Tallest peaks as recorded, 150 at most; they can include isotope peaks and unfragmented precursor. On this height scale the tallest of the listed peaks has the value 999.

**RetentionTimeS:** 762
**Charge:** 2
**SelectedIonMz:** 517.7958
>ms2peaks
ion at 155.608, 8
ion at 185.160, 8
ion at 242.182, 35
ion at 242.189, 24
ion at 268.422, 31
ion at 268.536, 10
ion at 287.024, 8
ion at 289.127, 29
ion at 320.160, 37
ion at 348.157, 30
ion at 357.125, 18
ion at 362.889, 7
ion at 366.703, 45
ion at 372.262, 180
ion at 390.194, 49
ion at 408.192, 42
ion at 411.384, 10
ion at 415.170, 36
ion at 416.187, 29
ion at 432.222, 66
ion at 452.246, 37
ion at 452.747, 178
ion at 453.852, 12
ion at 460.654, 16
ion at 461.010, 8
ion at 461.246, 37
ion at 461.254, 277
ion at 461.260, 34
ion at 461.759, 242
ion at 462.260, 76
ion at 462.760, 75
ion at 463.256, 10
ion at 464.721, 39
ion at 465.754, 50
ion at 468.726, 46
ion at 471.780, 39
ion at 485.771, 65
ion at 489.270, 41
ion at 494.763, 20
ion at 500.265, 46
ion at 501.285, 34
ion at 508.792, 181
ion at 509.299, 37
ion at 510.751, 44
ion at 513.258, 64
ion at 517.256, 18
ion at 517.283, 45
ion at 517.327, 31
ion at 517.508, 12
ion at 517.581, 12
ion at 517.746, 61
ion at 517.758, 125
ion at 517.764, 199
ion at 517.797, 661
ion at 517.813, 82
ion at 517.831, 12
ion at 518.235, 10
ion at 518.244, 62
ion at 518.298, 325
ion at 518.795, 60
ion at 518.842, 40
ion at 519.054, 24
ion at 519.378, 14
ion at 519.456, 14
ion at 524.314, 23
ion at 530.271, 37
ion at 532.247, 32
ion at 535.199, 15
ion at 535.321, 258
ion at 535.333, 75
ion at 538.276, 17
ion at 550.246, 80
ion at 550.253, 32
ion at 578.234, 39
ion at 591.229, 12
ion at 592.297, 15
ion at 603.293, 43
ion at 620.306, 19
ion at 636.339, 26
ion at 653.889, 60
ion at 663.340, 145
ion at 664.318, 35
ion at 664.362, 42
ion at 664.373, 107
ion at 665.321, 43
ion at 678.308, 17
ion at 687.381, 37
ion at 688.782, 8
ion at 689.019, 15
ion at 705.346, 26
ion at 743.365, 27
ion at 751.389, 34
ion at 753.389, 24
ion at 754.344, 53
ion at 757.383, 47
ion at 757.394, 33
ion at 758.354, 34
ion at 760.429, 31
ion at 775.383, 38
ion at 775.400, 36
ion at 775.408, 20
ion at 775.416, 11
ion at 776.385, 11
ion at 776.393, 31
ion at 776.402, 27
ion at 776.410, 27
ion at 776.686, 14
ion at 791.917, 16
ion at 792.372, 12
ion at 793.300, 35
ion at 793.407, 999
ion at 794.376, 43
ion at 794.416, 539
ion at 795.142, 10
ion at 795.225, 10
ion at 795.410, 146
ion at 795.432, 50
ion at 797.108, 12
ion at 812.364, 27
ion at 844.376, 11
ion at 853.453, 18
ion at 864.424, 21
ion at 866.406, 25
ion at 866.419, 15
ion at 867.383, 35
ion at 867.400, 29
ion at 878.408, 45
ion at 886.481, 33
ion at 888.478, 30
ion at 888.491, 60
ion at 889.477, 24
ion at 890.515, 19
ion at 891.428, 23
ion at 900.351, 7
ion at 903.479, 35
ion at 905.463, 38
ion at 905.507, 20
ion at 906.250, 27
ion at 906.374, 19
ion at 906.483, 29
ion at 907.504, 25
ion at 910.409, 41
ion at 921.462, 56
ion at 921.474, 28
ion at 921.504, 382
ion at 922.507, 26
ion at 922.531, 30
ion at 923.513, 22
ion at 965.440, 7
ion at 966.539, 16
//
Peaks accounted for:
mz,ion
372.262,y3
535.321,y4
664.362,y5
793.407,y6
921.504,y7
461.254,y7^2
242.189,b2
500.265,b4
663.340,b5
888.478,b7
775.400,y6-H2O
903.479,y7-H2O
452.246,y7-H2O^2
452.747,y7-NH3^2
743.365,b6-NH3
508.792,parent-H2O^2
517.797,parent^2
550.246,internal KEEY
461.759,y7^2 iso1
462.260,y7^2 iso2
462.760,y7^2 iso3
794.416,y6 iso1
889.477,b7 iso1
922.507,y7 iso1
923.513,y7 iso2
First choice: IKEEYPKK
How sure: 99%
Modified residues: none
Calculated monoisotopic mass: 1033.5808 Da
Mass error: -3.6 ppm
Protein: Tubulin-like protein CetZ (NEF87_000709, A0ABY6HLN9)
Location: 154-161
Taxon: Candidatus Lokiarchaeum
Order taken from the database: P6-K7

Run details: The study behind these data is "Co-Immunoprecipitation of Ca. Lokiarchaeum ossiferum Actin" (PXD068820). The sample material stems from Candidatus Lokiarchaeum ossiferum. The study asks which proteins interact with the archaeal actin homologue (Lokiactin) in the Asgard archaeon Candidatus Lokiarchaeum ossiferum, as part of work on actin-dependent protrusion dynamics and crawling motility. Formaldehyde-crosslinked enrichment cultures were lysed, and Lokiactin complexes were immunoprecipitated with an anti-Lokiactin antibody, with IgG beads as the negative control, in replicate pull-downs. The sample: material: formaldehyde-crosslinked cell lysate; treatment: anti-Lokiactin antibody pull-down; extract: immunoprecipitation, on-bead digest. The protein sample was treated with trypsin for digestion. Source instrument: timsTOF HT.